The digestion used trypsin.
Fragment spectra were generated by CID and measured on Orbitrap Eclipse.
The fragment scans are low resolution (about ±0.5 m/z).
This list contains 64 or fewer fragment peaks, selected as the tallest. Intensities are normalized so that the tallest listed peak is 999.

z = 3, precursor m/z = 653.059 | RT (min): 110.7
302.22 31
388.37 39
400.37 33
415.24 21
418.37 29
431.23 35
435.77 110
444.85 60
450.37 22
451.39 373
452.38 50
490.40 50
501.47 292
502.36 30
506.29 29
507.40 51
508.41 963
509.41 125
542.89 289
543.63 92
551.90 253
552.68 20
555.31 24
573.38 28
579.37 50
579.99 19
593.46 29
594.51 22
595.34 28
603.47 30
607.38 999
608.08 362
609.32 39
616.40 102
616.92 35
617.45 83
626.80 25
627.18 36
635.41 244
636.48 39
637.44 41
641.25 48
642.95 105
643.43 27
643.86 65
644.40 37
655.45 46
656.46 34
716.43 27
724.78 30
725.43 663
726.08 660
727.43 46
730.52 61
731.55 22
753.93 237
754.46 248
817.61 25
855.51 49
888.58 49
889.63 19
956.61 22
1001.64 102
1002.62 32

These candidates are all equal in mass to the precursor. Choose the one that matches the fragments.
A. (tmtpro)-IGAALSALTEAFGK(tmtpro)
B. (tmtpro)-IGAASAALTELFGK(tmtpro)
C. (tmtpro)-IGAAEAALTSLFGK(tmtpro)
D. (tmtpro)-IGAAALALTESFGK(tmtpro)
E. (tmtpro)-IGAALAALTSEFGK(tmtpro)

(tmtpro)-IGAALSALTEAFGK(tmtpro), option A. Totals of matched b and y ions: 12 for A, 6 for B, 10 for C, 8 for D and 8 for E.

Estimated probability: 0.99
Fragment assignments: y1 (451.39); y2 (508.41); y3 (655.45); y5 (855.51); y6 (956.61); b1 (418.37); b5 (730.52); b6 (817.61); b7 (888.58); b7 2+ (444.85); b8 (1001.64); b8 2+ (501.47); b9 2+ (551.90); b10 2+ (616.40); b12 2+ (725.43); b13 2+ (753.93); y2-H2O (490.40); y3-H2O (637.44); b7-H2O 2+ (435.77); b9-H2O 2+ (542.89); b10-H2O 2+ (607.38); b11-H2O 2+ (642.95); y1 isotope (452.38); y2 isotope (509.41); b5 isotope (731.55); b7 isotope (889.63); b8 isotope (1002.62)